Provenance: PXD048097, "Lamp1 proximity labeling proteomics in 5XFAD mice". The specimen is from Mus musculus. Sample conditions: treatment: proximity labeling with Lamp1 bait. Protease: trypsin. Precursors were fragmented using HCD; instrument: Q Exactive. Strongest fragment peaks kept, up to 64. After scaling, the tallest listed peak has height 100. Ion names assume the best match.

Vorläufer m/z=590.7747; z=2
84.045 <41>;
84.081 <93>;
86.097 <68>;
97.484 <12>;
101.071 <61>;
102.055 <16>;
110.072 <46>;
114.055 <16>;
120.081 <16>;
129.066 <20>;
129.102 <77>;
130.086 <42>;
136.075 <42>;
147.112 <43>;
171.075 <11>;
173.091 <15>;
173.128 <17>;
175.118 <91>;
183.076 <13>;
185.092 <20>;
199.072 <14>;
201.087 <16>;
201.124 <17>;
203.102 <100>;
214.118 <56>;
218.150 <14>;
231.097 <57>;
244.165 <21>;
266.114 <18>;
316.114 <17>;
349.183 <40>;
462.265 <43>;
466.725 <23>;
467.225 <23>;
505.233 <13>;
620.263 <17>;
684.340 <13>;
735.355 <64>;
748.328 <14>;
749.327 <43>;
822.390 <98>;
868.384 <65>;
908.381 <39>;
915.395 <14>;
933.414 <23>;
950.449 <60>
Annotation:
y1 +R	175.118
y3 +SS	349.183
y4 +L	462.265
y7 +GSE	735.355
y8 +S	822.390
y9 +Q	950.449
b2 +TE	231.097
y9-NH3	933.414
y9-H2O++	466.725
a2	203.102
internal LS-CO	173.128
internal LS	201.124
imm. E-H2O	84.045
imm. L/I	86.097
imm. Q	101.071
imm. E	102.055
y9-H2O++ 13C	467.225
Best candidate: TEQSGSELSSR, almost certain
Error: -1.6 ppm | Intensity explained: 50% | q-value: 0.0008 | Organism: Mus musculus | Observed mass: 1179.535 Da | Residues whose order the peaks leave open: T1-E2, G5-E7